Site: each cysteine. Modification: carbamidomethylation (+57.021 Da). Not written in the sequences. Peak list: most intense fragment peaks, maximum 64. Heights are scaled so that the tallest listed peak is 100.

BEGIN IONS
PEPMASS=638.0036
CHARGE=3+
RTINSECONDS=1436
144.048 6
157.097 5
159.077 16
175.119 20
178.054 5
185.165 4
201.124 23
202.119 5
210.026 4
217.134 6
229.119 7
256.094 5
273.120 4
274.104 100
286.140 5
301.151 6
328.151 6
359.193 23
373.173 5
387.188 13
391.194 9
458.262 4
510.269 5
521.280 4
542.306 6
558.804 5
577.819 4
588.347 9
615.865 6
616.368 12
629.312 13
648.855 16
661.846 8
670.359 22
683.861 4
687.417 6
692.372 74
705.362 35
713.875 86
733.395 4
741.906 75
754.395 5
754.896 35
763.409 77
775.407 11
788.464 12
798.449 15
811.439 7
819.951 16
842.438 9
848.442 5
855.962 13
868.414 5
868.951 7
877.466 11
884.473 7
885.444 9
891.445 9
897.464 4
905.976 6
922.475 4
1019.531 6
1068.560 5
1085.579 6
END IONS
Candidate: TGDIVSGQIRPPK(carb)ESER
Match confidence: 85%
PTMs: carbamylation on K13
Calculated mass: 1910.9810 Da
Matched intensity: 59%
Protein: Transcription termination factor Rho (rho, A0A0S4KMY4)
Protein positions: 101-117
Protein's organism: Candidatus Nitrospira
Observed mass: 1910.989 Da
Stretches of unproven order: G7-Q8, P11-E14, S15-E16
Fragment ions:
159.08 b(2)
175.12 y(1)
201.12 int DI-CO
229.12 int DI
256.09 b(3)-H2O
273.12 int SGQ
274.10 b(3)
286.14 int GDI
301.15 int K(carb)E
359.19 a(4)
387.19 b(4)
391.19 y(3)
521.28 y(8)++
577.82 y(9)++
661.85 y(11)-NH3++
670.36 y(11)++
705.36 y(12)-NH3++
713.88 y(12)++
754.90 y(13)-NH3++
763.41 y(13)++
811.44 y(14)-NH3++
819.95 y(14)++
868.41 y(7)-NH3
868.95 y(15)-NH3++
877.47 y(15)++
885.44 y(7)
897.46 y(16)-NH3++
905.98 y(16)++

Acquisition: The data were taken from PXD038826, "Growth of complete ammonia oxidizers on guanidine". In terms of species, the sample is from Candidatus Nitrospira inopinata. For digestion, trypsin was used. The spectra come from Q Exactive HF, and fragmentation was by HCD.